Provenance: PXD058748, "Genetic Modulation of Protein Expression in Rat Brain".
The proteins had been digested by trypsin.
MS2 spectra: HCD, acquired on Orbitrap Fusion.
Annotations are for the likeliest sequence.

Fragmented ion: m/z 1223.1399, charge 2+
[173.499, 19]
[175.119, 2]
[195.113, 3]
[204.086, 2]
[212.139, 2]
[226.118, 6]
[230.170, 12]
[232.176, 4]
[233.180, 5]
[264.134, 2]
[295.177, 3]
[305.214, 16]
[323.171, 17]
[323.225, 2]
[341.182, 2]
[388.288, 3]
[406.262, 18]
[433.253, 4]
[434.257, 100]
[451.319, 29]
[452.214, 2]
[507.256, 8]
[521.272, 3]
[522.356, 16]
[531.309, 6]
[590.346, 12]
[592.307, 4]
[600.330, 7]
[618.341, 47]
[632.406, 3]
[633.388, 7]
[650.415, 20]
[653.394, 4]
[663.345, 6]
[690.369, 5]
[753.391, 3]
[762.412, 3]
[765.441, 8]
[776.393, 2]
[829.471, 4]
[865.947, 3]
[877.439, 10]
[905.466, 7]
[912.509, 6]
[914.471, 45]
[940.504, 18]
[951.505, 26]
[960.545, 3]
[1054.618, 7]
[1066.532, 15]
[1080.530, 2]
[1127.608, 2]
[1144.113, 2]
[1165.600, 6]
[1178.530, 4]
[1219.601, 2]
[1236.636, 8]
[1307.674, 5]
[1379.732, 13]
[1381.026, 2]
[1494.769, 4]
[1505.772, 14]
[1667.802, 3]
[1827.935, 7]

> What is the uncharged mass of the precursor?
It is 2444.265 Da, since (m/z − 1.00728) × 2 gives that value.

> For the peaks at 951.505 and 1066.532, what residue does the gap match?
Gap of 115.027 observed, consistent with residue mass 115.027 for aspartate (D).

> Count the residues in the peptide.
Residues: 18.

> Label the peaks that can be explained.
195.113 → int(PP)
226.118 → int(PQ)
305.214 → whole tag
323.171 → int(PPQ)
341.182 → int(PTAA)
406.262 → a1
434.257 → b1
451.319 → y1
507.256 → int(PSPPQ)
521.272 → int(PPQPT)
522.356 → y2
531.309 → b2
590.346 → a3
592.307 → int(PPQPTA)
600.330 → b3-H2O
618.341 → b3
632.406 → y3-H2O
633.388 → y3-NH3
650.415 → y3
753.391 → y12^2
765.441 → y4
865.947 → y14^2
905.466 → y15-H2O^2
912.509 → a6
914.471 → y15^2
940.504 → b6
951.505 → y6
1066.532 → y7
1165.600 → y8
1219.601 → y9-NH3
1236.636 → y9
1307.674 → y10
1494.769 → b12
1505.772 → y12
1827.935 → y15

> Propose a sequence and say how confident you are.
[+304.2071]-EPSPPQPTAAVDGEDQAK[+304.2071]
Confidence in the match: secure
Other contenders: none close

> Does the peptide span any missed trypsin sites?
No missed sites.